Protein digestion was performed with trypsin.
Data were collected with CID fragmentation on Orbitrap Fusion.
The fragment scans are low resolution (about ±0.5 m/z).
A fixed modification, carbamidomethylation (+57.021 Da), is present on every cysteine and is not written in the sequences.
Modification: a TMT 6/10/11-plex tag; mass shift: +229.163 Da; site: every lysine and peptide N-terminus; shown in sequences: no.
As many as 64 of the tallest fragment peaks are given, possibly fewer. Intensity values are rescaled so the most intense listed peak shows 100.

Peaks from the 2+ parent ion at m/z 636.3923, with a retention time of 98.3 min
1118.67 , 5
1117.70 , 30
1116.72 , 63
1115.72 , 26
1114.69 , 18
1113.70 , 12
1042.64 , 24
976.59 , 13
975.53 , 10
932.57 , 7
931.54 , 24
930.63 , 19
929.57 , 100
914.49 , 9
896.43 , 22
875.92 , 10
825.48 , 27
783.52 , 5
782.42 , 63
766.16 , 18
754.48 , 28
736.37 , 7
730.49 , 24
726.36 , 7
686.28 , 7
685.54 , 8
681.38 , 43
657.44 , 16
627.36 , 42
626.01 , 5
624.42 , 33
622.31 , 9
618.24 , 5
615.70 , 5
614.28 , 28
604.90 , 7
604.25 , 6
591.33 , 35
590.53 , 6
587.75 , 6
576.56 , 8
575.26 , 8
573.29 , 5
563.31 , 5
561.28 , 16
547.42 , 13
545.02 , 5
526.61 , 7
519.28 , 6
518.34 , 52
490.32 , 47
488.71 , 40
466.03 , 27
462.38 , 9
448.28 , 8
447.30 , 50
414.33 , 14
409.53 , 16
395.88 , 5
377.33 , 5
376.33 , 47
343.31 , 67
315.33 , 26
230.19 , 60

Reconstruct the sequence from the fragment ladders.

The neutral mass is 1270.770 Da for the 2+ precursor at m/z 636.3923.

y ladder from the C-terminus, baseline water + proton = 19.018:
y1 376.33: +357.31 = K(+229.16)
y2 447.30: +70.97 = A
y3 518.34: +71.04 = A
y4 681.38: +163.04 = Y
y5 782.42: +101.04 = T
y6 929.57: +147.15 = F
The gap from the last y ion to the whole peptide (MH+) is 342.21, which corresponds to L/I with the terminal +229.16

Take a proton (1.007) as the start and read the b series from the N-terminus:
b1 343.31: +342.30 = L/I with the terminal +229.16
b2 490.32: +147.01 = F
b3 591.33: +101.01 = T
b4 754.48: +163.15 = Y
b5 825.48: +71.00 = A
b6 896.43: +70.95 = A
From the last b ion to the whole peptide (MH+ - H2O): 357.34 = K(+229.16)

Peptide: LFTYAAK | calculated mass: 1270.769 Da. The steps do not tell L from I, so the letters chosen there are not shown by the ladders.

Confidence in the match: 0.99
Assigned peaks:
a1 315.33
b1 343.31
y1 376.33
y1 M+1 377.33
y2 447.30
y2 M+1 448.28
a2 462.38
b2 490.32
y3 518.34
y3 M+1 519.28
a3 563.31
b3-H2O 573.29
b3 591.33
precursor-H2O²⁺ 627.36
y4 681.38
a4 726.36
b4-H2O 736.37
b4 754.48
y5 782.42
y5 M+1 783.52
b5 825.48
b6 896.43
y6 929.57
y6 M+1 930.63